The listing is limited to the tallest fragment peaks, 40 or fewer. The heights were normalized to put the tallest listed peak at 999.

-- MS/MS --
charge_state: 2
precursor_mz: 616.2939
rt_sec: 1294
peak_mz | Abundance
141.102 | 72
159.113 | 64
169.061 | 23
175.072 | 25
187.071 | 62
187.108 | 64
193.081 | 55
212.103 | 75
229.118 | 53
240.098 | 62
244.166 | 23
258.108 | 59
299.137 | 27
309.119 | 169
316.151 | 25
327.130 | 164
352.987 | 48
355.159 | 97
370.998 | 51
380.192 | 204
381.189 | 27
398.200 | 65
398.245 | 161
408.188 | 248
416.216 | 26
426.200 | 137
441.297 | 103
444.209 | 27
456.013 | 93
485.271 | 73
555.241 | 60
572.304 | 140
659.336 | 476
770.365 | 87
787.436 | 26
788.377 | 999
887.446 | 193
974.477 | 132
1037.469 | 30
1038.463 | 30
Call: EGASVESSSPGPK
Assignment confidence: near certain, 99%
Calculated mass: 1230.5728 Da; Precursor error: +0.4 ppm; Explained intensity: 65%; Cleavages seen: 8 of 12; Source protein: Folliculin (FLCN, Q8NFG4); Species: Homo sapiens; Observed mass: 1230.573 Da; Order not shown by the fragments: E1-G2, S9-G11, P12-K13
What each peak is:
159.113	internal SV-CO
169.061	b2-H2O
175.072	internal SS
187.071	b2
187.108	internal SV
229.118	internal VE
240.098	b3-H2O
244.166	y2
258.108	b3
316.151	internal SVE
327.130	b4-H2O
416.216	a5
426.200	b5-H2O
444.209	b5
485.271	y5
555.241	b6-H2O
572.304	y6
659.336	y7
770.365	y8-H2O
788.377	y8
887.446	y9
974.477	y10

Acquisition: Sample source (organism): Homo sapiens. The method of fragmentation was HCD.